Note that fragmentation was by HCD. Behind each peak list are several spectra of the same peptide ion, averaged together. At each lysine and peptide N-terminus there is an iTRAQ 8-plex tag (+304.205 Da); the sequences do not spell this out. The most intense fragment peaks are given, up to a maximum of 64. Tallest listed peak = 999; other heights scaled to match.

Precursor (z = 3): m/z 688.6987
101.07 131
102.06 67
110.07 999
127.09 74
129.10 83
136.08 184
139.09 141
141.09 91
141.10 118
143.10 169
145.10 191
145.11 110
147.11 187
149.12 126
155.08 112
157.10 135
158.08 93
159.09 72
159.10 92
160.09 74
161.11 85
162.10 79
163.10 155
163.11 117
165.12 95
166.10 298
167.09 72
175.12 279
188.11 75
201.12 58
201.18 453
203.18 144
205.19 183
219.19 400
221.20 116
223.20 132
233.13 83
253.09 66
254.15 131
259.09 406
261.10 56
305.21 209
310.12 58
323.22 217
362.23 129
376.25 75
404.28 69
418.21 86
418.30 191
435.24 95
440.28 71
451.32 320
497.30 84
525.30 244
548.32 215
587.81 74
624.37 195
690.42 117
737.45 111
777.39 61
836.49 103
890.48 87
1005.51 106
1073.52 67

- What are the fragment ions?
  [(175.12, "y1"), (435.24, "y3"), (548.32, "y4"), (777.39, "y6"), (890.48, "y7"), (1005.51, "y8"), (362.23, "b1"), (525.30, "b2"), (624.37, "b3"), (737.45, "b4"), (587.81, "b8(2+)"), (418.21, "y3-NH3"), (497.30, "a2"), (310.12, "int GHD"), (101.07, "imm Q"), (110.07, "imm H"), (136.08, "imm Y"), (305.21, "whole tag")]

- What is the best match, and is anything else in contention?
  GYVLQGHDINDLPYR, 0.99

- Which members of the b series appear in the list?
  b1, b2, b3, b4 and b8.

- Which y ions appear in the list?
  y1, y3, y4, y6, y7 and y8.